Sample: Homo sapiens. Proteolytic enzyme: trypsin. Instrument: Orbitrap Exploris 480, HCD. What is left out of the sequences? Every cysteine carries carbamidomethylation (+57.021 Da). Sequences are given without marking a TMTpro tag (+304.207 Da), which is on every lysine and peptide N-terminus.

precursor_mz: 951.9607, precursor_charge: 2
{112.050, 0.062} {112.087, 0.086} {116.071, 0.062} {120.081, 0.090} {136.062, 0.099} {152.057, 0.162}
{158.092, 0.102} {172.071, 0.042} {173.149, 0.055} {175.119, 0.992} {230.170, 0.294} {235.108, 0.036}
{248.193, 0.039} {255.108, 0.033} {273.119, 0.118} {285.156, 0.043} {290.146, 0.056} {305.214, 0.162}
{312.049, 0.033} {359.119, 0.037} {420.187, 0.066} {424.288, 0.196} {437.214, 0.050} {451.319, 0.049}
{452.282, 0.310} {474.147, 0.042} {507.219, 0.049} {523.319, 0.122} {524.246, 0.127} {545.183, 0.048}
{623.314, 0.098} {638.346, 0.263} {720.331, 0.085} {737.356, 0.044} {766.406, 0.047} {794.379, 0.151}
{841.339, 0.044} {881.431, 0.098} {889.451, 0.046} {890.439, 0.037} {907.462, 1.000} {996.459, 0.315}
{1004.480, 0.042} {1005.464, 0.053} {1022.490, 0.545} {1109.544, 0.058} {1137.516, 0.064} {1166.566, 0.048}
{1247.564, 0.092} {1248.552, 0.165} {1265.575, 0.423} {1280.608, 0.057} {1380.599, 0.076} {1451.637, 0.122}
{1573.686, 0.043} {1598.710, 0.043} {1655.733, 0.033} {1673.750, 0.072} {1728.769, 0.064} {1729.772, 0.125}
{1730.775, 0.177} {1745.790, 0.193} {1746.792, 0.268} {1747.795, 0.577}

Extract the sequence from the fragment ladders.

In neutral form, the 2+ precursor at m/z 951.9607 has a mass of 1901.907 Da.

y ladder from the C-terminus, baseline water + proton = 19.018:
y1 175.119: +156.101 = R
y2 290.146: +115.027 = D
y3 437.214: +147.068 = F
y4 524.246: +87.032 = S
y5 623.314: +99.068 = V
y6 737.356: +114.042 = N
y7 794.379: +57.023 = G
y8 907.462: +113.083 = L/I
y9 1022.490: +115.028 = D
y10 1137.516: +115.026 = D
y11 1265.575: +128.059 = Q
y12 1380.599: +115.024 = D
y13 1451.637: +71.038 = A
Final y -> MH+: 451.28 = F with the terminal +304.21

b series, reading in from the N-terminus, initial value a proton (1.007):
b1 452.282: +451.275 = F with the terminal +304.21
b2 523.319: +71.037 = A
b3 638.346: +115.027 = D
b4 766.406: +128.060 = Q
b5 881.431: +115.025 = D
b6 996.459: +115.028 = D
b7 1109.544: +113.085 = L/I
b8 1166.566: +57.022 = G
b9 1280.608: +114.042 = N

The spectrum is assigned to FADQDDIGNVSFDR, calculated mass 1901.908 Da. The steps do not tell L from I, so the letters chosen there are not shown by the ladders.

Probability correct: 0.99
Peak annotations: 112.087 (imm R-NH3) | 120.081 (imm F) | 158.092 (y1-NH3+) | 172.071 (internal-GN) | 175.119 (y1+) | 235.108 (internal-SF) | 273.119 (y2-NH3+) | 285.156 (internal-IGN) | 290.146 (y2+) | 305.214 (whole tag) | 359.119 (internal-DQD) | 420.187 (y3-NH3+) | 424.288 (a1+) | 437.214 (y3+) | 452.282 (b1+) | 474.147 (internal-DQDD) | 507.219 (y4-NH3+) | 523.319 (b2+) | 524.246 (y4+) | 623.314 (y5+) | 638.346 (b3+) | 720.331 (y6-NH3+) | 737.356 (y6+) | 766.406 (b4+) | 794.379 (y7+) | 881.431 (b5+) | 889.451 (y8-H2O+) | 890.439 (y8-NH3+) | 907.462 (y8+) | 996.459 (b6+) | 1004.480 (y9-H2O+) | 1005.464 (y9-NH3+) | 1022.490 (y9+) | 1109.544 (b7+) | 1137.516 (y10+) | 1166.566 (b8+) | 1247.564 (y11-H2O+) | 1248.552 (y11-NH3+) | 1265.575 (y11+) | 1280.608 (b9+) | 1380.599 (y12+) | 1451.637 (y13+)